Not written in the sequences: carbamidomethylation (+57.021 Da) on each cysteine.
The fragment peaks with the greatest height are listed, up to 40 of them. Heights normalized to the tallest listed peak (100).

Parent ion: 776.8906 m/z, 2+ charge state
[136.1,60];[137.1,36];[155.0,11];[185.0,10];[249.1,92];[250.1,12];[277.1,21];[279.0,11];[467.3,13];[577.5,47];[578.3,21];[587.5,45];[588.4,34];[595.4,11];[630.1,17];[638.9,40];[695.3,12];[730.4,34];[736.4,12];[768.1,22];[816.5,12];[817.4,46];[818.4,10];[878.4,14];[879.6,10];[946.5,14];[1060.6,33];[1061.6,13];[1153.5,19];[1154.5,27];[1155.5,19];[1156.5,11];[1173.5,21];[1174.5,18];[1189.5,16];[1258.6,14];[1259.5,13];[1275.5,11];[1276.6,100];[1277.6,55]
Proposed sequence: YISENESPR(+10)PSQK(+8)
ID confidence: high, 99%
Modified residues: a heavy SILAC label on R9 and a heavy SILAC label on K13 | Calculated monoisotopic mass: 1551.7648 Da | Taxon: Homo sapiens | Measured neutral mass: 1551.767 Da | Order not shown by the fragments: P8-R9, P10-Q12
Ion assignments:
m/z 155.0: y1
m/z 249.1: a2
m/z 277.1: b2
m/z 467.3: y4
m/z 595.4: y10++
m/z 638.9: y11++
m/z 695.3: y12++
m/z 730.4: y6
m/z 736.4: b6
m/z 768.1: prec-H2O++
m/z 817.4: y7
m/z 818.4: y7 iso1
m/z 946.5: y8
m/z 1060.6: y9
m/z 1061.6: y9 iso1
m/z 1189.5: y10
m/z 1258.6: y11-H2O
m/z 1259.5: y11-H2O iso1
m/z 1276.6: y11
m/z 1277.6: y11 iso1

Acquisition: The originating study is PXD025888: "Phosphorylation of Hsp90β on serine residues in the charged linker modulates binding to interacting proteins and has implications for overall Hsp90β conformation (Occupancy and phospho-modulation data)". The biological source of the sample is Homo sapiens. Acquisition was done on Orbitrap Fusion. Fragments were measured at unit resolution, so match them within 0.5 m/z.